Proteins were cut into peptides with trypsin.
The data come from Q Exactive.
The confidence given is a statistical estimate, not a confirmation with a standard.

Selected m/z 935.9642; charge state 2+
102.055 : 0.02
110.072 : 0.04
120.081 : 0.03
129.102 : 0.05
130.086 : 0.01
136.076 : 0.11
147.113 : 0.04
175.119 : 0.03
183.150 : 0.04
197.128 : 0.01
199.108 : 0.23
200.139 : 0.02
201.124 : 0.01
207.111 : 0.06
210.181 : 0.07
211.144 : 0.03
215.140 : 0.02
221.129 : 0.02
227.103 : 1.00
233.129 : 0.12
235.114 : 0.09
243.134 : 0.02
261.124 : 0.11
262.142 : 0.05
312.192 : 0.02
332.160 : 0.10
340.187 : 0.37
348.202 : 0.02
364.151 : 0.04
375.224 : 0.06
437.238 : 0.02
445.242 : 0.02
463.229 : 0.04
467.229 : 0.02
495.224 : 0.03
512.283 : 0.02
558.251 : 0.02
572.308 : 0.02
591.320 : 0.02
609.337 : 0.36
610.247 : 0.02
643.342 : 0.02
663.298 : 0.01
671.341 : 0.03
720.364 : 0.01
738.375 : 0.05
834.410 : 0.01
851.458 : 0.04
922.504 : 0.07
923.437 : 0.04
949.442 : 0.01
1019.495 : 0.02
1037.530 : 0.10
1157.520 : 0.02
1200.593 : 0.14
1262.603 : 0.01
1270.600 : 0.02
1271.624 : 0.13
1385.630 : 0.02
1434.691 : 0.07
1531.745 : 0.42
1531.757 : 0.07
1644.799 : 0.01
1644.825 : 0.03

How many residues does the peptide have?
Residues: 16.

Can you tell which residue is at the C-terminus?
K (lysine).

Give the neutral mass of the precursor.
1869.914 Da = 2 × (m/z − 1.00728).

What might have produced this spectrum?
{"PELPYAYDALEPHIDK": 0.99}

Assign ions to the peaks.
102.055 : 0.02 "imm(E)"
110.072 : 0.04 "imm(H)"
120.081 : 0.03 "?"
129.102 : 0.05 "y1-H2O"
130.086 : 0.01 "y1-NH3"
136.076 : 0.11 "imm(Y)"
147.113 : 0.04 "y1"
175.119 : 0.03 "?"
183.150 : 0.04 "int(LP-CO)"
197.128 : 0.01 "?"
199.108 : 0.23 "a2"
200.139 : 0.02 "?"
201.124 : 0.01 "?"
207.111 : 0.06 "?"
210.181 : 0.07 "?"
211.144 : 0.03 "int(LP)"
215.140 : 0.02 "int(EL-CO)"
221.129 : 0.02 "?"
227.103 : 1.00 "b2"
233.129 : 0.12 "int(PY-CO)"
235.114 : 0.09 "?"
243.134 : 0.02 "int(EL)"
261.124 : 0.11 "int(PY)"
262.142 : 0.05 "y2"
312.192 : 0.02 "a3"
332.160 : 0.10 "int(PYA)"
340.187 : 0.37 "b3"
348.202 : 0.02 "int(PHI)"
364.151 : 0.04 "?"
375.224 : 0.06 "y3"
437.238 : 0.02 "b4"
445.242 : 0.02 "int(LPYA)"
463.229 : 0.04 "int(PHID)"
467.229 : 0.02 "?"
495.224 : 0.03 "int(PYAY)"
512.283 : 0.02 "y4"
558.251 : 0.02 "?"
572.308 : 0.02 "?"
591.320 : 0.02 "y5-H2O"
609.337 : 0.36 "y5"
610.247 : 0.02 "int(PYAYD)"
643.342 : 0.02 "a6"
663.298 : 0.01 "?"
671.341 : 0.03 "b6"
720.364 : 0.01 "y6-H2O"
738.375 : 0.05 "y6"
834.410 : 0.01 "b7"
851.458 : 0.04 "y7"
922.504 : 0.07 "y8"
923.437 : 0.04 "?"
949.442 : 0.01 "b8"
1019.495 : 0.02 "?"
1037.530 : 0.10 "y9"
1157.520 : 0.02 "?"
1200.593 : 0.14 "y10"
1262.603 : 0.01 "b11"
1270.600 : 0.02 "?"
1271.624 : 0.13 "y11"
1385.630 : 0.02 "?"
1434.691 : 0.07 "y12"
1531.745 : 0.42 "y13"
1531.757 : 0.07 "?"
1644.799 : 0.01 "?"
1644.825 : 0.03 "y14"